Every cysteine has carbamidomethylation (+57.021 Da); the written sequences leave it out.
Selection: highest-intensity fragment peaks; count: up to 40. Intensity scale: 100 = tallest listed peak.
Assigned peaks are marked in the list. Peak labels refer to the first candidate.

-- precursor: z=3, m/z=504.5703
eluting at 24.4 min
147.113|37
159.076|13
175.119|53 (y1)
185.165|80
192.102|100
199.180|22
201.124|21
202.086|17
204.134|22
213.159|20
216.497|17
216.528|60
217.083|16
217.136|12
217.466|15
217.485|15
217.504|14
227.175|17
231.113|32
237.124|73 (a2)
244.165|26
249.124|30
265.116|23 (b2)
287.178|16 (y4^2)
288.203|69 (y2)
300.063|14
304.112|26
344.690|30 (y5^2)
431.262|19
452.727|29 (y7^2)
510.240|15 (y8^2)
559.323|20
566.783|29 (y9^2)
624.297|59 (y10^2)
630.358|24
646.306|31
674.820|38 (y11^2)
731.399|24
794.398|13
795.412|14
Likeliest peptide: YTDLDTDDRELR (secure)
Modifications: none; Calculated monoisotopic mass: 1510.6900 Da; Error: -0.6 ppm; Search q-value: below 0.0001; Organism: Bos taurus; Observed mass: 1510.689 Da; Stretches of unproven order: T6-D7, R9-E10

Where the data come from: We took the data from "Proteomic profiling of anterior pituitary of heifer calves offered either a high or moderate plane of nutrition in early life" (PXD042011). Organism(s): Bos taurus. Sample conditions: material: anterior pituitary; time: 21 weeks of age. Peptides were produced with trypsin as the protease. Tandem mass spectra were obtained on Q Exactive HF by means of HCD fragmentation.